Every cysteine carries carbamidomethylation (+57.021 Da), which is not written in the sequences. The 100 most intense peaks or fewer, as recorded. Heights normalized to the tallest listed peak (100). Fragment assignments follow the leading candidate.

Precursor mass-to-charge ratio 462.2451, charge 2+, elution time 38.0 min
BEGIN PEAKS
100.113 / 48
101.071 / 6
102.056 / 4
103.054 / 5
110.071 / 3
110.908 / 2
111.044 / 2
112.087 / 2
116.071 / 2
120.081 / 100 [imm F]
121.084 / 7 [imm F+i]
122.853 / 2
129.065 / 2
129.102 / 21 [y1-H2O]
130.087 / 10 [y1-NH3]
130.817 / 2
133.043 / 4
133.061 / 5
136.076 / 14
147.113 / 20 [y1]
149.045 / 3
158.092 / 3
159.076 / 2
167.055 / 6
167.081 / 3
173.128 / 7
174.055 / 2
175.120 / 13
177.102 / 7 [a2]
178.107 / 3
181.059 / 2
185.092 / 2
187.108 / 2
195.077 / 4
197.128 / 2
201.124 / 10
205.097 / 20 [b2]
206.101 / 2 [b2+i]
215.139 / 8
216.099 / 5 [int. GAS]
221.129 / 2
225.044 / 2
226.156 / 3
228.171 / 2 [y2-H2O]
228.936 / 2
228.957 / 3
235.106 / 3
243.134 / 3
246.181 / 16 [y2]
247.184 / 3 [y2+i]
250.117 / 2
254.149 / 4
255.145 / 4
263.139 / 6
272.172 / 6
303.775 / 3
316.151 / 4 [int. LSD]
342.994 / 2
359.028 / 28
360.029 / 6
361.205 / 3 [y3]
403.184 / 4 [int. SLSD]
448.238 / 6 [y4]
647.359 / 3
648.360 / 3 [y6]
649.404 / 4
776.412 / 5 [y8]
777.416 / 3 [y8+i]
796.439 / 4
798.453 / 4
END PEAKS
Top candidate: FGASLSDVK
Assignment confidence: 0.99
Chemical formula: C41H66N10O14 | Calculated monoisotopic mass: 922.4760 Da | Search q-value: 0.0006 | Protein match: Muscle-specific protein 300 kDa (Msp300, M9MRD1) | Taxon: Drosophila melanogaster | Neutral mass: 922.476 Da | Order not shown by the fragments: S4-L5

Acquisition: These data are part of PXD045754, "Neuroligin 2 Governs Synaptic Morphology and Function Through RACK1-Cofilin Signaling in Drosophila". Origin (species): Drosophila melanogaster. Sample details: extract: affinity pull-down. Proteolysis: trypsin. Instrument: Q Exactive (fragmentation by HCD).